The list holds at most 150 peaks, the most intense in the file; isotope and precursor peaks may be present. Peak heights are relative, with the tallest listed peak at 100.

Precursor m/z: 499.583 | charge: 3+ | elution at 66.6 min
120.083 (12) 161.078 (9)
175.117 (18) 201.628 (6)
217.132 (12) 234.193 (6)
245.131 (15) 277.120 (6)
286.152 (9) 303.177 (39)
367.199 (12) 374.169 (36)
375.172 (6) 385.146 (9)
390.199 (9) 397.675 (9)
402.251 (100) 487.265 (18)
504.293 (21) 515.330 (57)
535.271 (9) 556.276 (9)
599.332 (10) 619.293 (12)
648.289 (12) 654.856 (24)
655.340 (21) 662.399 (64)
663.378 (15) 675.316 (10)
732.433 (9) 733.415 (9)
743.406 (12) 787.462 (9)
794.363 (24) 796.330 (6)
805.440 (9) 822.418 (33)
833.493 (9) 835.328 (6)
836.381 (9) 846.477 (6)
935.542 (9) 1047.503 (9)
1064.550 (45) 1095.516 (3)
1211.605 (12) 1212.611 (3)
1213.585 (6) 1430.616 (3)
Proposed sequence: GMPFELC(+57.02)FLVQR 99%
Molecular formula: C68H105N17O17S2; Backbone bonds with an ion: 8 of 11; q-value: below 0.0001; Precursor neutral mass: 1495.727 Da; Order not fixed by the main ion series: G1-P3, E5-L6
Peak labels: 175.117 y1+, 303.177 y2+, 402.251 y3+, 201.628 y3++, 515.330 y4+, 662.399 y5+, 822.418 y6+, 1064.550 y8+, 1211.605 y9+, 675.316 b6+, 1095.516 b9+, 286.152 y2-NH3+, 277.120 internal-FE, 374.169 internal-PFE, 390.199 internal-FEL, 120.083 Imm-F, 375.172 internal-PFE iso1, 1212.611 y9+ iso1

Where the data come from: The protein sample was treated with trypsin for digestion.